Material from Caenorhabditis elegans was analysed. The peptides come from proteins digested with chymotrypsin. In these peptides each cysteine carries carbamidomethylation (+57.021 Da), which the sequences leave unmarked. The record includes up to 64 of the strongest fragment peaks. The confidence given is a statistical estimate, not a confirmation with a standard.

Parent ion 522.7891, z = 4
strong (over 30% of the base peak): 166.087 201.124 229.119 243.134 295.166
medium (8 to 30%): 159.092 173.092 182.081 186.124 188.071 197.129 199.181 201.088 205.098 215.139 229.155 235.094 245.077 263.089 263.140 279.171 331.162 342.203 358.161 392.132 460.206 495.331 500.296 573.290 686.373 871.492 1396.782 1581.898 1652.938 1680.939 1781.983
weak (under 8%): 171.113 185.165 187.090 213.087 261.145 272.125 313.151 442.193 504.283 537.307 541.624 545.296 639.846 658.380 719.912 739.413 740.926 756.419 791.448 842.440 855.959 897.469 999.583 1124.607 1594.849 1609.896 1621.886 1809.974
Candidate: SKDELLGKKPDGKNVAELF [confident, 99%]
Modified residues: none; Share of listed intensity explained: 39%; Observed mass: 2087.127 Da; Order taken from the database: S1-D3, G7-K8, P10-K13
Identified fragments: y1 (166.087), y2 (279.171), b3-H2O (313.151), b3 (331.162), int. DEL (358.161), b4-H2O (442.193), b4 (460.206), b9(2+) (500.296), b14(3+) (504.283), b15(3+) (537.307), a5 (545.296), b5 (573.290), a6 (658.380), b6 (686.373), b8 (871.492), b9 (999.583), b13 (1396.782), a15 (1581.898), b15 (1609.896), a16 (1652.938), b16 (1680.939), a17 (1781.983), b17 (1809.974)